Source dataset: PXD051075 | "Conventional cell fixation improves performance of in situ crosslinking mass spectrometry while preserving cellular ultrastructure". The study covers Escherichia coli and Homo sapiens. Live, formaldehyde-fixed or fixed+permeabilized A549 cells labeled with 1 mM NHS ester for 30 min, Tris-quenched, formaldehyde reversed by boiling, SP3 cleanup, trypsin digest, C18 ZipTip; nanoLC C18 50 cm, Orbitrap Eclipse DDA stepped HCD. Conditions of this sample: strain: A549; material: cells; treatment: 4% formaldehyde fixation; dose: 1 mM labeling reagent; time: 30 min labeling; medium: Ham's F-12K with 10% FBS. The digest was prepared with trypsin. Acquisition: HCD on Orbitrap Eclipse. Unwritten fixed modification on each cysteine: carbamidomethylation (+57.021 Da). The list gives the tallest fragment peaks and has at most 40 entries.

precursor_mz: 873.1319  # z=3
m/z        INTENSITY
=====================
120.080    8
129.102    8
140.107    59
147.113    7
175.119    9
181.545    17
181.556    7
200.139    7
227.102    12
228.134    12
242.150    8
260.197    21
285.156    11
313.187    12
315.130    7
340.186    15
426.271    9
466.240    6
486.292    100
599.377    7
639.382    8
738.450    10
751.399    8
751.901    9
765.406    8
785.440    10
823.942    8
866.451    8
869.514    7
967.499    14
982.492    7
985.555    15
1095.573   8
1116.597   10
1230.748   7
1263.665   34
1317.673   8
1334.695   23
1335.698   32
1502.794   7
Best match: NLGIGK[+56.0262]VSSFEEK[+56.0262]MISDAIPELK
Estimated confidence: very likely
Other candidates: none
Chemical formula: C117H193N27O38S; Monoisotopic mass: 2616.3721 Da; Matched intensity: 50%; Bonds covered: 12 of 22; Source protein: Malate dehydrogenase, mitochondrial (MDH2, P40926); Location: 302-324; Measured neutral mass: 2616.374 Da
Interpreted peaks: y4 (486.292), y2 (260.197), int(IPE) (340.186), y9 (985.555), int(PE) (227.102), b2 (228.134), b3 (285.156), y10 (1116.597), y7 (785.440), b7 (738.450), b13(2+) 13C (751.901), int(GK[+56.0262]) (242.150), y1-H2O (129.102), b13(2+) (751.399), b6 (639.382), b12 (1317.673), Imm-F (120.080), a2 (200.139), y1 (147.113), y5 (599.377)